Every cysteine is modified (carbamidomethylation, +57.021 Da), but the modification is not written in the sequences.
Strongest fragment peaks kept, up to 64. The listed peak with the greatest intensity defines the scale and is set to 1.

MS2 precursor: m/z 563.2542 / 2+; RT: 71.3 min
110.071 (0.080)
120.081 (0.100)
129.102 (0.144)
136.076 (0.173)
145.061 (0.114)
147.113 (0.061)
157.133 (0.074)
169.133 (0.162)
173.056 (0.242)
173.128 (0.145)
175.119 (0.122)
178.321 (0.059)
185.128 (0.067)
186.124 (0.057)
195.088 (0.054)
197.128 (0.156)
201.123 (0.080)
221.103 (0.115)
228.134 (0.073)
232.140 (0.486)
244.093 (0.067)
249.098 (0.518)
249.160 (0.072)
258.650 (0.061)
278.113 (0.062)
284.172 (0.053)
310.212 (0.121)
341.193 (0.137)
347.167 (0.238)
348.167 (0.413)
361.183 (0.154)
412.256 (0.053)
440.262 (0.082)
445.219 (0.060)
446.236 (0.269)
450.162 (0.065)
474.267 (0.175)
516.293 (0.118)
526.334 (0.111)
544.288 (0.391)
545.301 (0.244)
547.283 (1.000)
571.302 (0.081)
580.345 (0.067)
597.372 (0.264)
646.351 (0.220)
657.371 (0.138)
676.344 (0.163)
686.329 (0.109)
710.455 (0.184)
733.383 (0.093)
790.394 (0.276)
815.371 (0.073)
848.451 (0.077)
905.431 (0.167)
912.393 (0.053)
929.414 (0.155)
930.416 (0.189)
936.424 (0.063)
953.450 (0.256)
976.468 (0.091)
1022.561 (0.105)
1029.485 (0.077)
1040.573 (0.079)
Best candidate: [Carbamyl]-EYNMALGER [good]
Mods: carbamylation on the N-terminus
Molecular formula: C46H72N14O17S
Error: +1.6 ppm
Matched intensity: 20%
Backbone bonds with an ion: 7 of 8
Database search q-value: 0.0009
Observed mass: 1124.494 Da
Stretches of unproven order: G7-E8
Peak assignments: y1 at 175.119, y3 at 361.183, y4 at 474.267, y5 at 545.301, y6 at 676.344, y7 at 790.394, y8 at 953.450, b1 at 173.056, b3 at 450.162, y8-NH3 at 936.424, a1 at 145.061, imm(Y) at 136.076

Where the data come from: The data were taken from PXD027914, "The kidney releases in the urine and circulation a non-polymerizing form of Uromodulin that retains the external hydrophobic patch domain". Conditions of this sample: organism: Homo sapiens; method: Orbitrap Fusion Lumos, trypsin digest, EThcD. Protein digestion was performed with trypsin. How were the ions fragmented? By HCD.